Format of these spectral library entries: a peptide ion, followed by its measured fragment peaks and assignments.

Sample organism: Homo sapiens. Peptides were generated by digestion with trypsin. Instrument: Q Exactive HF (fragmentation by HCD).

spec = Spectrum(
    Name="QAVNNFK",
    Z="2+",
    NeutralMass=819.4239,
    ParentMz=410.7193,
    mz=np.array([60.045, 70.066, 72.081, 74.061, 84.045, 84.081, 86.097, 87.056, 88.040, 101.071, 102.055, 104.053, 110.072, 113.071, 120.081, 127.087, 129.066, 129.102, 130.086, 136.076, 143.118, 145.097, 147.113, 154.097, 155.081, 159.092, 175.119, 182.093, 183.076, 195.076, 229.093, 231.097, 241.081, 254.151, 272.147, 273.134, 288.151, 294.182, 303.214, 303.384, 303.424, 328.162, 357.251, 395.202, 401.190, 401.716, 402.212, 408.226, 432.257, 450.229, 458.197, 505.243, 509.246, 510.240, 521.268, 522.269, 561.297, 593.252, 604.306, 615.334, 621.332, 656.311, 692.362, 693.368]),
    intensity=np.array([9, 57, 100, 20, 39, 66, 56, 12, 9, 20, 25, 6, 42, 10, 44, 6, 8, 77, 24, 17, 5, 5, 43, 9, 28, 9, 36, 10, 10, 7, 7, 6, 10, 8, 6, 10, 7, 11, 10, 6, 6, 5, 6, 7, 35, 48, 24, 8, 8, 9, 7, 11, 19, 6, 23, 36, 11, 6, 10, 6, 11, 6, 6, 7]),
    assignment=["", "", "V immonium", "", "Q-NH3 immonium", "K-NH3 immonium", "", "N immonium", "", "a1", "", "", "", "", "F immonium", "", "", "y1-H2O", "y1-NH3", "", "", "", "y1", "", "", "", "", "b2-H2O", "b2-NH3", "", "", "", "", "", "", "", "", "y2", "", "", "", "int. VNN", "", "b4-H2O", "", "parent-H2O²⁺", "parent-NH3²⁺", "y3", "", "", "", "y4-NH3", "b5-H2O", "", "", "y4", "", "", "y5-NH3", "", "y5", "b6-H2O", "", ""]
)
Confidence in the match: 0.99

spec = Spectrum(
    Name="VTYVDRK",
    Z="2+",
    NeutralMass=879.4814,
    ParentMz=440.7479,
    mz=np.array([70.066, 72.081, 74.061, 84.045, 84.081, 86.097, 101.071, 102.055, 104.054, 110.072, 112.087, 113.071, 120.081, 128.107, 129.102, 130.086, 136.076, 143.117, 147.113, 158.092, 159.077, 166.061, 167.080, 169.134, 173.093, 173.129, 175.119, 192.078, 197.128, 201.123, 205.464, 209.104, 215.085, 223.155, 231.123, 234.123, 244.166, 251.151, 272.173, 303.214, 340.690, 341.224, 376.245, 384.189, 388.200, 391.213, 391.726, 398.219, 405.715, 408.208, 412.304, 418.246, 423.204, 423.716, 431.704, 483.244, 517.311, 545.303, 552.275, 601.335, 630.310, 673.364, 680.375, 781.419]),
    intensity=np.array([57, 72, 31, 18, 70, 54, 10, 13, 7, 53, 7, 7, 14, 8, 100, 29, 29, 10, 51, 7, 8, 19, 7, 6, 6, 21, 34, 7, 17, 13, 6, 22, 16, 11, 6, 15, 6, 38, 8, 8, 7, 7, 12, 33, 6, 9, 8, 7, 14, 9, 7, 6, 7, 6, 7, 19, 16, 9, 6, 9, 51, 19, 25, 9]),
    assignment=["", "V immonium", "T immonium", "", "K-NH3 immonium", "", "", "", "", "", "R-NH3 immonium", "", "", "", "y1-H2O", "y1-NH3", "Y immonium", "", "y1", "", "", "", "", "", "", "a2", "", "", "", "b2", "", "", "", "", "", "", "", "", "", "y2", "y5²⁺", "", "", "", "", "y6²⁺", "", "", "", "", "", "y3", "", "", "", "", "y4", "", "", "", "", "", "y5", "y6"]
)
Confidence in the match: 0.99